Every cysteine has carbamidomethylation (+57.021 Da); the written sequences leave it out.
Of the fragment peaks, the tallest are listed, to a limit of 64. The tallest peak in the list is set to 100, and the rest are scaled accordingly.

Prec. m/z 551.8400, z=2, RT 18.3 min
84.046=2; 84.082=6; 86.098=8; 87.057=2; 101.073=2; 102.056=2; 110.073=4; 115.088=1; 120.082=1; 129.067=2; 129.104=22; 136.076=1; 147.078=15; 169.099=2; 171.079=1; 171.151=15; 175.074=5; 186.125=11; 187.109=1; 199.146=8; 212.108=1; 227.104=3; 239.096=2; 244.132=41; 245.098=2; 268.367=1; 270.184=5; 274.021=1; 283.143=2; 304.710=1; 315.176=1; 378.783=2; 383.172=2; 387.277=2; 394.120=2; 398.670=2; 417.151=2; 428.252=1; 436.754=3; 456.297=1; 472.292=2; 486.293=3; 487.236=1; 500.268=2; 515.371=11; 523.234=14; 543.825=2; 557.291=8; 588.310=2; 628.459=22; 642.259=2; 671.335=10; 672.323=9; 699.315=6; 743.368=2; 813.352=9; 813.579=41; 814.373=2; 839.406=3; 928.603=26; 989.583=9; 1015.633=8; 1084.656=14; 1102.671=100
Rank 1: SSDGKIKRVL
P(correct): 0.99
Modifications: none | Mass error: +13.4 ppm | Matched intensity: 51% | Cleavages seen: 9 of 9 | Source protein: Mitogen-activated protein kinase (DVH24_019945, A0A498I537) | Residues: 14-23 | Specificity: one end was not made by the enzyme | Residues whose order the peaks leave open: none
Interpreted peaks:
parent 1102.671
y7 813.579
y8 928.603
y5 628.459
a2 147.078
y4 515.371
immonium L/I 86.098
y9 1015.633
immonium K-NH3 84.082
b2 175.074
b9^2 486.293
b8^2 436.754
b6 588.310
y6^2 378.783
y3 387.277
y8-NH3^2 456.297

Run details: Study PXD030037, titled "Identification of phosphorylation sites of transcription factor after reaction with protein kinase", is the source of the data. The sample derives from Malus domestica. Sample conditions: extract: in-gel chymotrypsin digest. Protease: chymotrypsin. Instrument used: Q Exactive.